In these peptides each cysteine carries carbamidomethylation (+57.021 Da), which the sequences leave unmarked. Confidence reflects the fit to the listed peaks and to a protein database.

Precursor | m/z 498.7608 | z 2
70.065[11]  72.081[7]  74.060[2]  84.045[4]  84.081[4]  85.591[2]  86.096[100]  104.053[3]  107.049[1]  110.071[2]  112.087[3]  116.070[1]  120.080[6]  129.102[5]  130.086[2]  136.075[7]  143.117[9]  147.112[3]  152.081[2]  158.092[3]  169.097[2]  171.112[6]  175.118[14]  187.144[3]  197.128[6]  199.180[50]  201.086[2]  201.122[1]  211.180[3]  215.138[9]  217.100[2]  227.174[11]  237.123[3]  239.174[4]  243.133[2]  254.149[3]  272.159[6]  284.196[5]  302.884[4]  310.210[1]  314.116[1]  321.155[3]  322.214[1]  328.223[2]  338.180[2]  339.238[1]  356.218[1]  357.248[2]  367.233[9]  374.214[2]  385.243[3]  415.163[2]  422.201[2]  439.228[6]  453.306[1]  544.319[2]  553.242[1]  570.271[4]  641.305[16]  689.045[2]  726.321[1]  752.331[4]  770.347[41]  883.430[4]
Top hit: LIEAMTYR - 0.99
Mods: none | Elemental formula: C44H73N11O13S | Cleavages seen: 7 of 7 | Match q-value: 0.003 | Protein's organism: Mus musculus | Measured neutral mass: 995.507 Da | Stretches of unproven order: none
Assigned peaks: 175.118 y1; 338.180 y2; 439.228 y3; 570.271 y4; 641.305 y5; 321.155 y5^2; 770.347 y6; 883.430 y7; 227.174 b2; 356.218 b3; 158.092 y1-NH3; 422.201 y3-NH3; 553.242 y4-NH3; 752.331 y6-H2O; 199.180 a2; 328.223 a3; 201.086 internal-EA; 215.138 internal-IE-CO; 243.133 internal-IE; 74.060 T immonium; 84.045 E-H2O immonium; 86.096 L/I immonium; 104.053 M immonium; 112.087 R-NH3 immonium; 136.075 Y immonium

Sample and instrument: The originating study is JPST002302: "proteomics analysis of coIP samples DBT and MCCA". The sample originates from Mus musculus. The sample: genotype: wild type; treatment: anti-DBT antibody pull-down. Digest: trypsin. The mass spectrometer used was Q Exactive, with HCD as the fragmentation method.